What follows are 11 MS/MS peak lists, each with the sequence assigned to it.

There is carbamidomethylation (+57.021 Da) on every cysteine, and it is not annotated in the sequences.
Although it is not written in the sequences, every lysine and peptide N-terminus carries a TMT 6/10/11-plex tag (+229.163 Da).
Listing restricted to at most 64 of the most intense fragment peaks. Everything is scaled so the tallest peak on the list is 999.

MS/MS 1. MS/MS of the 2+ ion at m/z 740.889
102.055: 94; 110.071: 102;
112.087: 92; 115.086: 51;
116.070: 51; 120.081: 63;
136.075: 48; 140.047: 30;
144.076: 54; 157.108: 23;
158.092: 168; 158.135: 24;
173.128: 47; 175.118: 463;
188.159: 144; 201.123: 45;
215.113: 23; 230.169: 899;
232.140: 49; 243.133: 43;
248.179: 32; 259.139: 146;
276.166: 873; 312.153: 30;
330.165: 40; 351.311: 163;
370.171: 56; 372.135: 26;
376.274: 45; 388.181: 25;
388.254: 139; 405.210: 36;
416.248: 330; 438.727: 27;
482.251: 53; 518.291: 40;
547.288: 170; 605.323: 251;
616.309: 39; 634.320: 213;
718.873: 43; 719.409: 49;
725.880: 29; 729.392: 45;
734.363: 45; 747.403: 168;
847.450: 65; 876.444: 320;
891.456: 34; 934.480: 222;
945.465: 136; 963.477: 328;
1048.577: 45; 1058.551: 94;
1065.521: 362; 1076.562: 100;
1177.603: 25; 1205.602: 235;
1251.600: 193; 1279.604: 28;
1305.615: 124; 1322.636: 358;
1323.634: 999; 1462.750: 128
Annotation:
y1 +R	175.12
y2 +T	276.17
y3 +E	405.21
y4 +L	518.29
y5 +S	605.32
y6 +E	734.36
y7 +L	847.45
y8 +S	934.48
y9 +M	1065.52
b1 +W	416.25
b2 +M	547.29
b3 +S	634.32
b4 +L	747.40
b5 +E	876.44
b6 +S	963.48
b7 +L	1076.56
b8 +E	1205.60
y1-H2O	157.11
y1-NH3	158.09
y2-NH3	259.14
y3-NH3	388.18
b3-H2O	616.31
b4-H2O	729.39
b6-H2O	945.47
b7-H2O	1058.55
a1	388.25
a4	719.41
a8	1177.60
internal SL-CO	173.13
internal SL	201.12
internal LE	243.13
internal SLE-H2O	312.15
internal SLE	330.17
imm E	102.06
imm R-NH3	112.09
whole tag	230.17
Proposed peptides:
* WMSLESLETR - almost certain
Explained intensity: 68% | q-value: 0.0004

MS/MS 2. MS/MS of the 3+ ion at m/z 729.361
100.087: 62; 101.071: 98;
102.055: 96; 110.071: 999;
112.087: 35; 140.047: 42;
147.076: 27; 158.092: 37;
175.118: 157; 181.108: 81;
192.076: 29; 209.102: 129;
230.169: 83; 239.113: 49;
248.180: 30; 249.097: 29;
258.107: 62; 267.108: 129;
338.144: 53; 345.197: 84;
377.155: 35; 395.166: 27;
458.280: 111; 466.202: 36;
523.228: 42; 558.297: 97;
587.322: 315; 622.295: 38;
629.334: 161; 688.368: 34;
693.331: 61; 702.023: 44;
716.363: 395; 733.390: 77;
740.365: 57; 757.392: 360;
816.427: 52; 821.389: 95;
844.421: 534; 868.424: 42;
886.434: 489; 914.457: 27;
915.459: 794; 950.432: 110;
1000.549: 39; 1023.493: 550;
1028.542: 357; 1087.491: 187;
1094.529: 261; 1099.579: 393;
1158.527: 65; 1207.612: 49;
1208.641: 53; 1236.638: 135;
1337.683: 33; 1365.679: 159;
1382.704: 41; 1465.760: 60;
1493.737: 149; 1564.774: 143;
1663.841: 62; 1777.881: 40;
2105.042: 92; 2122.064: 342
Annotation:
y1 +R	175.12
y4 +NSM(+15.99)	523.23
y5 +V	622.30
y6 +A	693.33
y7 +Q	821.39
y8 +E	950.43
y9 +H	1087.49
y10 +A	1158.53
b1 +D	345.20
b2 +L	458.28
b3 +E	587.32
b4 +E	716.36
b5 +Q	844.42
b6 +A	915.46
b7 +L	1028.54
b8 +A	1099.58
b9 +H	1236.64
b10 +E	1365.68
b11 +Q	1493.74
b12 +A	1564.77
b13 +V	1663.84
b14 +N	1777.88
y1-NH3	158.09
y5-CH4SO	558.30
y6-CH4SO	629.33
y7-CH4SO	757.39
y8-CH4SO	886.43
y9-CH4SO	1023.49
y10-CH4SO	1094.53
y11-CH4SO	1207.61
a4	688.37
a5	816.43
a7	1000.55
a9	1208.64
a10	1337.68
internal AH-CO	181.11
internal AH	209.10
internal HE-CO	239.11
internal HE-H2O	249.10
internal EQ	258.11
internal HE	267.11
internal AHE	338.14
internal HEQ-H2O	377.16
internal HEQ	395.17
internal AHEQ	466.20
imm Q	101.07
imm E	102.06
imm H	110.07
imm R-NH3	112.09
whole tag	230.17
Proposed peptides:
* DLEEQALAHEQAVNSM(+15.99)R - almost certain
Explained intensity: 90% | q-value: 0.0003 | Source protein: Myosin motor domain-containing protein (NEMVEDRAFT_v1g60683, A7RUF8) | Position in protein: 459-475

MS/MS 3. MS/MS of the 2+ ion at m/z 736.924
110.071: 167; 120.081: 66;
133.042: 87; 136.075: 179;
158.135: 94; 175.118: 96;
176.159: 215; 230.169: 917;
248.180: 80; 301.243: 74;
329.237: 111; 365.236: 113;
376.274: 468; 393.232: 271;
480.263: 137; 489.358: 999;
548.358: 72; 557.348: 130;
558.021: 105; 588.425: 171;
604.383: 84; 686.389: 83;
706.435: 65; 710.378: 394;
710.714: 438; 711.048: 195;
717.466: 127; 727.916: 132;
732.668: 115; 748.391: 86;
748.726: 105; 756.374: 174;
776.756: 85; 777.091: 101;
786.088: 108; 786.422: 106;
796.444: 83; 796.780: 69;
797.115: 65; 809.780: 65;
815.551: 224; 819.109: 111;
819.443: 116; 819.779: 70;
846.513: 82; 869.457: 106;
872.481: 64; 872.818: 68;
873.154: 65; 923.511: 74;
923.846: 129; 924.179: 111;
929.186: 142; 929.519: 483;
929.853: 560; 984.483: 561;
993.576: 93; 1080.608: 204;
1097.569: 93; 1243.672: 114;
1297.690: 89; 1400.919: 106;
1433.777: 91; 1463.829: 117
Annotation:
y1 +K	376.27
y2 +L	489.36
y3 +D	604.38
y4 +L	717.47
y5 +E	846.51
y6 +F	993.58
y7 +S	1080.61
b1 +Y	393.23
b2 +S	480.26
b4 +FE	756.37
b5 +L	869.46
b6 +D	984.48
b7 +L	1097.57
a1	365.24
precursor-H2O^2	727.92
imm F	120.08
imm Y	136.08
whole tag	230.17
Proposed peptides:
* YSFELDLK - almost certain
Explained intensity: 43% | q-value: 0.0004

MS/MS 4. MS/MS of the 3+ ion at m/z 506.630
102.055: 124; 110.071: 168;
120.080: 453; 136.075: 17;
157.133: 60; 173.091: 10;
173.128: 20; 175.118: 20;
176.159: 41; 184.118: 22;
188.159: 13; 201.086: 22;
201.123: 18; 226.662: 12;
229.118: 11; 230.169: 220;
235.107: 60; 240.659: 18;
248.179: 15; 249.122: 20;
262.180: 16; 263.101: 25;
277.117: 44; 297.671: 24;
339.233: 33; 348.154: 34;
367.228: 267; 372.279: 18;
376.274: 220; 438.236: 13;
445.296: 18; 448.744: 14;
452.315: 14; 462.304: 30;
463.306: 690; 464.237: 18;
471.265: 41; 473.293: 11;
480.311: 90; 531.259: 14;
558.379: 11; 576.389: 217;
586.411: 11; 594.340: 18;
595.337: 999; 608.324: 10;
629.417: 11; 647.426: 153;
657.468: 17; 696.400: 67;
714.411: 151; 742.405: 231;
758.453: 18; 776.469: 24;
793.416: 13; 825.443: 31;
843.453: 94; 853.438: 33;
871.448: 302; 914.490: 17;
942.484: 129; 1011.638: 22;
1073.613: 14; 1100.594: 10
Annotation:
y1 +K	376.27
y2 +S	463.31
y3 +L	576.39
y4 +A	647.43
y5 +E	776.47
b1 +H	367.23
b1^2	184.12
b2 +I	480.31
b2^2	240.66
b3 +D	595.34
b4 +F	742.41
b5 +E	871.45
b6 +A	942.48
y2-H2O	445.30
y3-H2O	558.38
y4-H2O	629.42
y5-H2O	758.45
b2-H2O	462.30
b5-H2O	853.44
a1	339.23
a2	452.32
a4	714.41
a5	843.45
a6	914.49
internal EA-CO	173.09
internal LS-CO	173.13
internal EA	201.09
internal LS	201.12
internal ID	229.12
internal DF-CO	235.11
internal FE-CO	249.12
internal DF	263.10
internal FE	277.12
internal FEA	348.15
imm E	102.06
imm H	110.07
imm F	120.08
whole tag	230.17
Proposed peptides:
* HIDFEALSK - almost certain
Explained intensity: 90% | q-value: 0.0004 | Source protein: DUF4706 domain-containing protein (NEMVEDRAFT_v1g197840, A7RJ21) | Position in protein: 215-223

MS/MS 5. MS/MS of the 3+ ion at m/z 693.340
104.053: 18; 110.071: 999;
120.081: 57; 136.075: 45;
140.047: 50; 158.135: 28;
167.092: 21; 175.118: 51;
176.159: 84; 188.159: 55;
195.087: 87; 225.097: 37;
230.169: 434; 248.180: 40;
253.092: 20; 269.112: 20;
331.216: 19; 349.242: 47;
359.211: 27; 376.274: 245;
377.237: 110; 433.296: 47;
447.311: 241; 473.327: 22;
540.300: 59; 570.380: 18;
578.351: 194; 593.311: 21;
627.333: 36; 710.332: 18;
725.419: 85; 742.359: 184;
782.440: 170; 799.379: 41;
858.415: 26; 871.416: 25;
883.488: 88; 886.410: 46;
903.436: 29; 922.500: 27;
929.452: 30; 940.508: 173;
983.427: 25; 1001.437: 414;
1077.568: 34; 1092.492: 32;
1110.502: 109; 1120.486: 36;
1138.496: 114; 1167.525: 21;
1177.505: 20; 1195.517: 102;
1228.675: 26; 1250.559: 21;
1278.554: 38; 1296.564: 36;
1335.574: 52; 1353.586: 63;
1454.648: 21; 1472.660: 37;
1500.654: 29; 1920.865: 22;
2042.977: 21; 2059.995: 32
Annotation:
y1 +K	376.27
y2 +A	447.31
y3 +M	578.35
y4 +F	725.42
y5 +G	782.44
y6 +T	883.49
y7 +G	940.51
y8 +H	1077.57
b1 +F	377.24
b2 +Y	540.30
b3 +S	627.33
b4 +D	742.36
b5 +G	799.38
b6 +S	886.41
b7 +D	1001.44
b8 +H	1138.50
b9 +G	1195.52
b10 +T	1296.56
b11 +G	1353.59
b12 +F	1500.65
y7-H2O	922.50
b7-H2O	983.43
b8-H2O	1120.49
b9-H2O	1177.51
b10-H2O	1278.55
b11-H2O	1335.57
a1	349.24
a6	858.42
a8	1110.50
a9	1167.53
a12	1472.66
internal HG-CO	167.09
internal HG	195.09
internal DH-CO	225.10
internal DH	253.09
imm M	104.05
imm H	110.07
imm F	120.08
imm Y	136.08
whole tag	230.17
Proposed peptides:
* FYSDGSDHGTGFMAK - almost certain
Explained intensity: 86% | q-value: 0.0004 | Source protein: CUB domain-containing protein (NEMVEDRAFT_v1g232647, A7S3L6) | Position in protein: 136-150

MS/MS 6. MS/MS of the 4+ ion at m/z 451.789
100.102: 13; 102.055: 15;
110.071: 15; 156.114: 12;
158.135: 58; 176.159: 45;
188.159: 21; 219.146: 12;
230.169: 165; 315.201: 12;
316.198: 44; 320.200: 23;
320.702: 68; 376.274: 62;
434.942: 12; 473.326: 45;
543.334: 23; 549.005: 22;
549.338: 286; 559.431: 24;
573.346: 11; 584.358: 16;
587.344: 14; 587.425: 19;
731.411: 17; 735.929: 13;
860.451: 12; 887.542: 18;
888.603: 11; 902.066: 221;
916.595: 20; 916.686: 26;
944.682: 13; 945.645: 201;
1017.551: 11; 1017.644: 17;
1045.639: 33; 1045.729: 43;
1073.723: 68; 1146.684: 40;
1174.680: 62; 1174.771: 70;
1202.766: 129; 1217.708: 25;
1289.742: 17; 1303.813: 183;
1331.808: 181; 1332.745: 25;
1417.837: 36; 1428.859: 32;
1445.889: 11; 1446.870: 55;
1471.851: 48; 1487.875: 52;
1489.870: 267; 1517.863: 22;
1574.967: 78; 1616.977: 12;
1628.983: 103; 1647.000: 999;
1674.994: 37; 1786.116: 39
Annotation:
y1 +K	376.27
y2 +P	473.33
y4 +EE	731.41
y5 +E	860.45
y6 +K	1217.71
b1 +K	587.43
b2 +K	944.68
b3 +E	1073.72
b4 +E	1202.77
b5 +E	1331.81
b6 +P	1428.86
y3-H2O	584.36
a1	559.43
a2	916.69
a3	1045.73
a4	1174.77
a5	1303.81
imm E	102.06
whole tag	230.17
Proposed peptides:
* KKEEEPK - almost certain
Explained intensity: 27% | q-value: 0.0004 | Source protein: MARVEL domain-containing protein (NEMVEDRAFT_v1g245926, A7SKT5) | Position in protein: 190-196

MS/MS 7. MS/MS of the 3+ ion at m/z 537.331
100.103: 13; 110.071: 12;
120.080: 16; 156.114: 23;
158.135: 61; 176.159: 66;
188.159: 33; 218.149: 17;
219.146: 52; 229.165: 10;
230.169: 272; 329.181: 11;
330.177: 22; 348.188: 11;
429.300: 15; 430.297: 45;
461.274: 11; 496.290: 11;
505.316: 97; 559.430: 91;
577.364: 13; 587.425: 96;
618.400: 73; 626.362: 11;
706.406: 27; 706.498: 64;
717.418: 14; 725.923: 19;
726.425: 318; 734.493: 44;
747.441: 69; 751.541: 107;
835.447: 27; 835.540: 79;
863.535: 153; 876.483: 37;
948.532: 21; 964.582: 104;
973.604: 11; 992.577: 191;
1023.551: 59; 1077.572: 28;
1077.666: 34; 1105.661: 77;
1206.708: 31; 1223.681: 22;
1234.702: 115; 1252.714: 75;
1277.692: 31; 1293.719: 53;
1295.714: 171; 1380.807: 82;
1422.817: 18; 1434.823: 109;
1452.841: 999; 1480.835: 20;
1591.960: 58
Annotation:
y2 +EK	505.32
y3 +L	618.40
y4 +E	747.44
y5 +E	876.48
y6 +F	1023.55
b1 +K	587.43
b2 +F	734.49
b3 +E	863.54
b4 +E	992.58
b5 +L	1105.66
b6 +E	1234.70
a1	559.43
a2	706.50
a3	835.54
a4	964.58
a5	1077.67
a6	1206.71
imm F	120.08
whole tag	230.17
Proposed peptides:
* KFEELEK - almost certain
Explained intensity: 39% | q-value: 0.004 | Source protein: Histidine kinase/HSP90-like ATPase domain-containing protein (NEMVEDRAFT_v1g181671, A7RT97) | Position in protein: 624-630

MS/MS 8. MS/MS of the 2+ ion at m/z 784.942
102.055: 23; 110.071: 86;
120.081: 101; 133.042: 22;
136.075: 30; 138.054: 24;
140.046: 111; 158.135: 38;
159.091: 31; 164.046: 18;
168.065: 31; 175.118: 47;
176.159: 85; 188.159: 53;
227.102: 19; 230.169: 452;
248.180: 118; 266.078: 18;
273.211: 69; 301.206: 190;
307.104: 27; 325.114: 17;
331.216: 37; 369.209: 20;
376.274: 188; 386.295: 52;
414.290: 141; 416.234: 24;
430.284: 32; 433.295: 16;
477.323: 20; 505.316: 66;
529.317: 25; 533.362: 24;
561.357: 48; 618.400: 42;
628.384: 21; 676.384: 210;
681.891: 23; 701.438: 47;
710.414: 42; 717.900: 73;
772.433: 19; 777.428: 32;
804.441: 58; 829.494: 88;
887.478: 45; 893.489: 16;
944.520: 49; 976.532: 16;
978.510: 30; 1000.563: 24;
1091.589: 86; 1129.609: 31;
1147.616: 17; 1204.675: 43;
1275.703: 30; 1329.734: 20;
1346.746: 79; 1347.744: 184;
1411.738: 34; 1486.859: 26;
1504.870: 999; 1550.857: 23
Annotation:
y1 +K	376.27
y2 +E	505.32
y3 +L	618.40
y5 +QM(+15.99)	893.49
b1 +A	301.21
b2 +I	414.29
b3 +F	561.36
b4 +D	676.38
b5 +Q	804.44
y4-CH4SO	701.44
y5-CH4SO	829.49
y6-CH4SO	944.52
y7-CH4SO	1091.59
y8-CH4SO	1204.68
b6-CH4SO	887.48
b7-CH4SO	1000.56
b8-CH4SO	1129.61
a1	273.21
a2	386.30
a3	533.36
imm E	102.06
imm F	120.08
whole tag	230.17
Proposed peptides:
* AIFDQM(+15.99)LEK - almost certain
Explained intensity: 44% | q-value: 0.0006 | Source protein: ADF-H domain-containing protein (NEMVEDRAFT_v1g227079, A7SDL8) | Position in protein: 59-67

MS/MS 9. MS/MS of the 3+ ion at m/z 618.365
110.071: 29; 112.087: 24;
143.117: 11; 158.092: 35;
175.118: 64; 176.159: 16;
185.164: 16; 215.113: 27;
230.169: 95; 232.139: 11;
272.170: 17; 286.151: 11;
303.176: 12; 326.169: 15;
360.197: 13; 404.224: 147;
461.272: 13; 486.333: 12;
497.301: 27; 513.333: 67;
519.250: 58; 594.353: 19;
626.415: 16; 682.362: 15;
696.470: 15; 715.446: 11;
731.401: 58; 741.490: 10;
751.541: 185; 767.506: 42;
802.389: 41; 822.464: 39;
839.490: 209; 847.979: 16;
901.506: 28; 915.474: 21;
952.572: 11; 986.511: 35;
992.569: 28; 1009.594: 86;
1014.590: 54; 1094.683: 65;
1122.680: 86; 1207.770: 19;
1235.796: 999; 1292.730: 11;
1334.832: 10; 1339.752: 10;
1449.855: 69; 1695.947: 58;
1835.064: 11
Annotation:
y2 +HK	513.33
y3 +I	626.42
b4	802.39
b5 +I	915.47
b6 +A	986.51
imm H	110.07
whole tag	230.17
Proposed peptides:
* WEQEIAVAAIHK - highly likely
Explained intensity: 10% | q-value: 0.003 | Source protein: Deleted in malignant brain tumors 1 protein-like (NEMVEDRAFT_v1g199744, A7RNK2) | Position in protein: 1279-1290

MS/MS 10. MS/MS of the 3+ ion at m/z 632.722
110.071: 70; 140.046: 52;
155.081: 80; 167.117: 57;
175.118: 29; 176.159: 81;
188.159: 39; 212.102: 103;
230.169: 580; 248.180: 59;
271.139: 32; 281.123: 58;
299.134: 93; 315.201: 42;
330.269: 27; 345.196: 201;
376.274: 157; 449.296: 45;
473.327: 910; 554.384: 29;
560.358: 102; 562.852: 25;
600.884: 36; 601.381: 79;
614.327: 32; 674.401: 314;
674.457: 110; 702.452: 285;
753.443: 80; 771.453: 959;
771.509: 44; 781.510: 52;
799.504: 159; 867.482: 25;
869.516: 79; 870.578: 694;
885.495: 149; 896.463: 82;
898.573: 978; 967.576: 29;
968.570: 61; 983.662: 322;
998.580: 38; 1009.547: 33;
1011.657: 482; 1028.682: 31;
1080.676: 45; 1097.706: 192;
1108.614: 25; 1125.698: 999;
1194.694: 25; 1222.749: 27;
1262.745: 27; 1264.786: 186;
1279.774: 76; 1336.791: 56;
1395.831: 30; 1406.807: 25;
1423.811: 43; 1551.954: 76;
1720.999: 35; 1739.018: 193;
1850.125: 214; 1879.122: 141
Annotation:
y1 +K	376.27
y2 +P	473.33
y3 +S	560.36
y5 +GG	674.40
y6 +P	771.45
y7 +N	885.50
y8 +I	998.58
y10 +PV	1194.69
y11 +K	1551.95
b1 +D	345.20
b2 +K	702.45
b3 +P	799.50
b4 +V	898.57
b5 +I	1011.66
b6 +N	1125.70
b7 +P	1222.75
b8 +G	1279.77
b9 +G	1336.79
y6-H2O	753.44
y7-H2O	867.48
b8-NH3	1262.75
b10-NH3	1406.81
a2	674.46
a3	771.51
a4	870.58
a5	983.66
a6	1097.71
internal PG	155.08
internal NP	212.10
internal PGGS	299.13
internal KPV	554.38
whole tag	230.17
Proposed peptides:
* DKPVINPGGSPK - almost certain
Explained intensity: 80% | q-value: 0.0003 | Source protein: Uncharacterized protein (NEMVEDRAFT_v1g241555, A7RYG2)

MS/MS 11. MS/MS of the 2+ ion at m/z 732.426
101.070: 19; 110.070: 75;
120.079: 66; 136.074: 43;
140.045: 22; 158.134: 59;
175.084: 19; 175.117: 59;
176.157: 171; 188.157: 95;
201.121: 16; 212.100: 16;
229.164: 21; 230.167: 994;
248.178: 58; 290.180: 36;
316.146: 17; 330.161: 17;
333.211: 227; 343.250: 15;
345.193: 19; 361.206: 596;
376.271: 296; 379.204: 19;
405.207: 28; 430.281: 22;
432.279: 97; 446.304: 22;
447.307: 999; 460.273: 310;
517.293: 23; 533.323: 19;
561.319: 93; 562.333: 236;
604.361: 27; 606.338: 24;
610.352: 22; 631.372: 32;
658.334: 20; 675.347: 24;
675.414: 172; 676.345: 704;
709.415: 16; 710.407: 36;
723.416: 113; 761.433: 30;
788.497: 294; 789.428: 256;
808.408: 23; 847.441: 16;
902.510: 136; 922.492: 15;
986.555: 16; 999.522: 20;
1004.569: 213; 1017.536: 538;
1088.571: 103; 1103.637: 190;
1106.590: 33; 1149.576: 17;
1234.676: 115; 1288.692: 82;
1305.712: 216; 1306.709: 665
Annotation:
y1 +K	376.27
y2 +A	447.31
y3 +D	562.33
y4 +L	675.41
y5 +L	788.50
y7 +TD	1004.57
y8 +V	1103.64
b1 +M	361.21
b2 +V	460.27
b3 +T	561.32
b4 +D	676.35
b5 +L	789.43
b6 +L	902.51
b7 +D	1017.54
b8 +A	1088.57
y2-NH3	430.28
y7-H2O	986.56
b4-H2O	658.33
b7-H2O	999.52
a1	333.21
a2	432.28
a3	533.32
a5	761.43
precursor-H2O^2	723.42
internal VT	201.12
internal VTD	316.15
internal TDL	330.16
whole tag	230.17
Proposed peptides:
* MVTDLLDAK - almost certain
Explained intensity: 75% | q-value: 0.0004 | Source protein: U4/U6 small nuclear ribonucleoprotein Prp31 (NEMVEDRAFT_v1g193135, A7SSP9) | Position in protein: 187-195

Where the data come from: The sample material stems from Nematostella vectensis. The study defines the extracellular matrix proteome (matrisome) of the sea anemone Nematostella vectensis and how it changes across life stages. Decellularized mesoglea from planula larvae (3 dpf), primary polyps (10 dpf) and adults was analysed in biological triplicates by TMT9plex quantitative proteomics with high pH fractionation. Protein cleavage by trypsin. Run on Q Exactive.